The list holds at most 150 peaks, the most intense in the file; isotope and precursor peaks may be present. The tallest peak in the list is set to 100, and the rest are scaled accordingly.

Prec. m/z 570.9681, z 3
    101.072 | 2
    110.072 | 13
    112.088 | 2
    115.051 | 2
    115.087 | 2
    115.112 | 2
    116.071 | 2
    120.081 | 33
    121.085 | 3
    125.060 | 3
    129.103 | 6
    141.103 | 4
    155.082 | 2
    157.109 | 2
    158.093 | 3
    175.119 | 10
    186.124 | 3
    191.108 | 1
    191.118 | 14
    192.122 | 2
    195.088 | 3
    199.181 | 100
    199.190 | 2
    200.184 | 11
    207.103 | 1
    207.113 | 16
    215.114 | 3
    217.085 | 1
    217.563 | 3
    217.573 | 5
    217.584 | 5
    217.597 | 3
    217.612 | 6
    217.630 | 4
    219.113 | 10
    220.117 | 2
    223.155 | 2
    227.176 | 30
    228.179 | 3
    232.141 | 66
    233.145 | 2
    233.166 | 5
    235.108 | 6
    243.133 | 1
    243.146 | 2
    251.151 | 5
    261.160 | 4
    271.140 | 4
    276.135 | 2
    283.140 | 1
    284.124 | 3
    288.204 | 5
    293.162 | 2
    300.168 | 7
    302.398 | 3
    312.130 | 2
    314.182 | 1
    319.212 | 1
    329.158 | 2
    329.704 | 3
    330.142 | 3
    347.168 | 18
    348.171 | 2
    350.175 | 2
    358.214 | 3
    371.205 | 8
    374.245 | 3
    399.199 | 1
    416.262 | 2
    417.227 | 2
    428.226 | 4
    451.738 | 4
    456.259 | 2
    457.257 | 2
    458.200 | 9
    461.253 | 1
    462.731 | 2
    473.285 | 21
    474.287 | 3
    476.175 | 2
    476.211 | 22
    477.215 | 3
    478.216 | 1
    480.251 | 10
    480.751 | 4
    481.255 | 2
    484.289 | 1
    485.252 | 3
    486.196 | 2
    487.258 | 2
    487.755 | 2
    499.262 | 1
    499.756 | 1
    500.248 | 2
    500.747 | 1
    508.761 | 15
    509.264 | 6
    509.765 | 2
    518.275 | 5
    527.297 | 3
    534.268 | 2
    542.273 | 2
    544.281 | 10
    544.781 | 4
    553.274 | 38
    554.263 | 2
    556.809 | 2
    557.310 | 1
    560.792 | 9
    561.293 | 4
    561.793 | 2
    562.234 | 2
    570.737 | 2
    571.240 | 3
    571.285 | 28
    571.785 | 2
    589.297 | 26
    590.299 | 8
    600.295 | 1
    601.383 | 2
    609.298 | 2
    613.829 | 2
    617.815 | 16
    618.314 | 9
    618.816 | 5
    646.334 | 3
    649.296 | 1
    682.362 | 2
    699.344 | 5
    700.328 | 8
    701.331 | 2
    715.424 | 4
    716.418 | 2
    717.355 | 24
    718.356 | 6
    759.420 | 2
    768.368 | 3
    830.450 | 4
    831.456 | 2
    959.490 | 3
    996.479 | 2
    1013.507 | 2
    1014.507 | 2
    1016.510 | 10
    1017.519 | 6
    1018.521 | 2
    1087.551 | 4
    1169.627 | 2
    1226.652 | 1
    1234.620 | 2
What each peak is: 101.072 is Q immonium; 110.072 is H immonium; 112.088 is R-NH3 immonium; 120.081 is F immonium; 121.085 is F immonium isotope; 157.109 is y1-H2O; 158.093 is y1-NH3; 175.119 is y1; 207.113 is a2; 235.108 is b2; 288.204 is y2; 358.214 is y5++; 416.262 is y3; 456.259 is y4-NH3; 457.257 is a4; 473.285 is y4; 474.287 is y4 isotope; 485.252 is b4; 542.273 is b5; 613.829 is y10++; 682.362 is y11++; 715.424 is y5; 768.368 is b7; 830.450 is y6; 831.456 is y6 isotope; 996.479 is b9; 1169.627 is y9; 1226.652 is y10
Suggested sequence: SFLHGPELDK[GG]GQLR
Match confidence: confident
Modifications: a diglycine remnant of ubiquitin on K10
Matched intensity: 17%
Bonds covered: 11 of 13
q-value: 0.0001
Source protein: CD70 antigen (CD70, P32970)
Taxon: Homo sapiens
Observed mass: 1709.882 Da

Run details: Sample from Homo sapiens. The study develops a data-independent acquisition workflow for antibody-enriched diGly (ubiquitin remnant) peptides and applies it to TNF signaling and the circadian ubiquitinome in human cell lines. Experimental condition: strain: U2OS; material: cells; treatment: MG132 (proteasome inhibitor); dose: 10 µM; time: 4 h; medium: DMEM with 10% fetal bovine serum; extract: diGly (K-ε-GG) antibody enrichment; fraction: pool P2. Cleavage enzyme: trypsin. How were the spectra acquired? On Q Exactive, using HCD.